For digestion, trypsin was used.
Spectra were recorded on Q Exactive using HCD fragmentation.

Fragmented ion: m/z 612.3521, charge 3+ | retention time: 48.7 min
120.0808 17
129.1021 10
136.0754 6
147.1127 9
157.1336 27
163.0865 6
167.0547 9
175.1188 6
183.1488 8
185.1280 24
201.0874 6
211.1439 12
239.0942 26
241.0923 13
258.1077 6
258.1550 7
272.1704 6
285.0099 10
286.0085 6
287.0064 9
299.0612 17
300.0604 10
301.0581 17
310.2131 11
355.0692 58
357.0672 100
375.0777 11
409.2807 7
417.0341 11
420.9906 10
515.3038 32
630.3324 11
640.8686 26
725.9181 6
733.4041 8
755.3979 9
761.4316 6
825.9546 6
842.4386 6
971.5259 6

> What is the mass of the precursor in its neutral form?
The expression (m/z − 1.00728) × 3 evaluates to 1834.034 Da.

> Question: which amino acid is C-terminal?
Arginine (R).

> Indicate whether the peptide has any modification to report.
Yes, it bears deamidation on N13.

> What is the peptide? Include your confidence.
LAEAGIPLVVIEN[+0.9840]SRPR
Confidence: 99%

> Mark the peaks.
- 157.1336: a2
- 175.1188: y1
- 185.1280: b2
- 258.1077: internal EAG
- 258.1550: y4(2+)
- 272.1704: y2
- 310.2131: internal PLV
- 409.2807: internal PLVV
- 515.3038: y4
- 630.3324: y5
- 640.8686: y11(2+)
- 725.9181: y13(2+)
- 761.4316: y14(2+)
- 825.9546: y15(2+)
- 971.5259: y8

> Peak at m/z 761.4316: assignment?
m/z 761.4316 is identified as y14(2+), representing the last 14 residues (AGIPLVVIENSRPR), charge 2+.

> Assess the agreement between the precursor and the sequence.
Compared with the calculated m/z (612.3510), the error amounts to +1.8 ppm.

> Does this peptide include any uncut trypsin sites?
No missed cleavages.

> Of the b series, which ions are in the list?
b2.